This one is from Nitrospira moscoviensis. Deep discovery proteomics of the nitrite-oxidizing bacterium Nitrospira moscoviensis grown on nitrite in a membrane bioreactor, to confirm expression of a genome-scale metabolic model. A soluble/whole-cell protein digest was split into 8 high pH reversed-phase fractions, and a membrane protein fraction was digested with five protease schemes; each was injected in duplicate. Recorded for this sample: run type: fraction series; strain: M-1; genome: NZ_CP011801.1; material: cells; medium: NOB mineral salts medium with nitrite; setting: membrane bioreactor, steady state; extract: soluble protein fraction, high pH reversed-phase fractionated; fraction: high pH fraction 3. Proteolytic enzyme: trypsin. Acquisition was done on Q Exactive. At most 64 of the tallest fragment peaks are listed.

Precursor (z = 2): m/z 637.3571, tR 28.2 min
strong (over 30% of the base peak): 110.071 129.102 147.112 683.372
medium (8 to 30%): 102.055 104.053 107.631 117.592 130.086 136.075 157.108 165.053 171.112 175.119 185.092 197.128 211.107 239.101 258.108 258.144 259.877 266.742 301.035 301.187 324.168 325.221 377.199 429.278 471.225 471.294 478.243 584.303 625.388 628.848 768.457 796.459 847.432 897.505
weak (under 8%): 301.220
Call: RAGADLVLTTEK - good
Elemental formula: C54H96N16O19 | Matched intensity: 47% | From protein: Tetraacyldisaccharide 4'-kinase (lpxK, A0A0K2GG44) | Precursor neutral mass: 1272.700 Da
Fragment assignments: 147.112 (y1); 377.199 (y3); 478.243 (y4); 471.225 (b5); 584.303 (b6); 683.372 (b7); 796.459 (b8); 897.505 (b9); 129.102 (y1-H2O); 130.086 (y1-NH3); 258.144 (y2-H2O); 102.055 (imm(E))